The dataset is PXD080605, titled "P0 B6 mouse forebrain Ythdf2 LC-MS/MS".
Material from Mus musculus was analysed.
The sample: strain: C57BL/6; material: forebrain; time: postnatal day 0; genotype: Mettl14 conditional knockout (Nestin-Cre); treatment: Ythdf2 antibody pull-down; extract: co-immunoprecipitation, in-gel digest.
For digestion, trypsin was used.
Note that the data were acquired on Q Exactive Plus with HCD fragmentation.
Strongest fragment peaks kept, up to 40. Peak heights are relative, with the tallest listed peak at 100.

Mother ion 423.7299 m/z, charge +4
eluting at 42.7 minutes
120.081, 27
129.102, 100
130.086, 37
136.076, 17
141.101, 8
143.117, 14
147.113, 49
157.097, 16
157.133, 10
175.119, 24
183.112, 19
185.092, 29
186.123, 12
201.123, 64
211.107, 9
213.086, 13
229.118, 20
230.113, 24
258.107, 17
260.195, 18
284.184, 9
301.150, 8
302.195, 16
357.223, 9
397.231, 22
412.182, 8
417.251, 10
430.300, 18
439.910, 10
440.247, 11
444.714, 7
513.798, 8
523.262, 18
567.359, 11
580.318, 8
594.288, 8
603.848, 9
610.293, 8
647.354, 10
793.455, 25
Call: (cam)-AEVEGKDLPEHAVLK
Chance of being right: 0.60
Not ruled out: AE(cam)VEGKDLPEHAVLK (confidence 0.10); anything else (confidence 0.30)
Precursor neutral mass: 1690.890 Da
Interpreted peaks for the leading candidate:
- y1-H2O, 129.102
- y1-NH3, 130.086
- y1, 147.113
- a2, 230.113
- b2, 258.107
- y2, 260.195
- y5 2+, 284.184
- int GKD, 301.150
- y7 2+, 397.231
- y4, 430.300
- y5, 567.359
- y11 2+, 603.848
- int PEHAVL, 647.354
- y7, 793.455